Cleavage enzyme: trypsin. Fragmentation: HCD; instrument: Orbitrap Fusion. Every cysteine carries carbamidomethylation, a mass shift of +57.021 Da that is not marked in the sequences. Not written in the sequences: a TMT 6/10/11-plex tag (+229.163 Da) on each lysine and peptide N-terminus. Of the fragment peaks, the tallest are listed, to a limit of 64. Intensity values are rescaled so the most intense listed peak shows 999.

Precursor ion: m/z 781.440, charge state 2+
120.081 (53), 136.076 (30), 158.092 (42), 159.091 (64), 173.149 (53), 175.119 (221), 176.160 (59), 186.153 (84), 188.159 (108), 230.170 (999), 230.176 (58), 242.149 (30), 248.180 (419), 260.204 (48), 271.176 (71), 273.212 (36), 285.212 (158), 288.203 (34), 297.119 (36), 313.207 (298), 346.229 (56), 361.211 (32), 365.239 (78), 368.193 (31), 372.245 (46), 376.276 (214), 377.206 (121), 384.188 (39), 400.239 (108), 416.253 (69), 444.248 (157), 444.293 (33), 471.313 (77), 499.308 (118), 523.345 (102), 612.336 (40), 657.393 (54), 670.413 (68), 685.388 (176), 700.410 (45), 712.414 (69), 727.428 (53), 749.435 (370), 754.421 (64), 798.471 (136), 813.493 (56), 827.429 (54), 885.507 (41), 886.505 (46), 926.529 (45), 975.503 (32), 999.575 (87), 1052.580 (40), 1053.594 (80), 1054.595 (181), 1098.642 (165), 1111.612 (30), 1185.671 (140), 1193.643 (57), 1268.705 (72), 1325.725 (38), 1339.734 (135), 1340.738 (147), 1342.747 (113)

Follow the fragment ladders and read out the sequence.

Precursor neutral mass is 1560.865 Da (m/z 781.440, charge state 2+).

Take water plus a proton (19.018) as the start and read the y series from the C-terminus:
y1 175.119: +156.101 = R
y2 288.203: +113.084 = L/I
y? 444.293: +156.090 = a gap, perhaps R, or G + V
y? 700.410: +256.117 = tentatively Q + Q
y? 813.493: +113.083 = L/I
y? 999.575: +186.082 = W
y? 1098.642: +99.067 = V
y? 1185.671: +87.029 = S
MH+ - last y ion: 376.20 = M(+15.99) with the terminal +229.16

These singly charged ions give only part of the sequence: M[+15.9949]SVWL<gap 256.117><gap 156.090>LR. Read L as L or I.

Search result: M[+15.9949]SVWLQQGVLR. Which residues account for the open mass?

QQ accounts for the 256.117 gap (calc. 256.117).
GV accounts for the 156.090 gap (calc. 156.090).
Peptide mass: 1560.865 Da (calculated).

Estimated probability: 0.99
Matched peaks: [(158.092, "y1-NH3+"), (159.091, "immonium W"), (175.119, "y1+"), (230.170, "intact tag"), (271.176, "y2-NH3+"), (288.203, "y2+"), (377.206, "b1+"), (400.239, "b2-CH4SO+"), (444.293, "y4+"), (499.308, "b3-CH4SO+"), (685.388, "b4-CH4SO+"), (700.410, "y6+"), (749.435, "p-CH4SO++"), (813.493, "y7+"), (926.529, "b6-CH4SO+"), (999.575, "y8+"), (1054.595, "b7-CH4SO+"), (1098.642, "y9+"), (1111.612, "b8-CH4SO+"), (1185.671, "y10+")]
Probable second peptide in the scan: M[+15.9949]MPASQFFK (2+), giving y1+ 376.276, y2+ 523.345, y3+ 670.413, y4+ 798.471, y5+ 885.507, y7+ 1053.594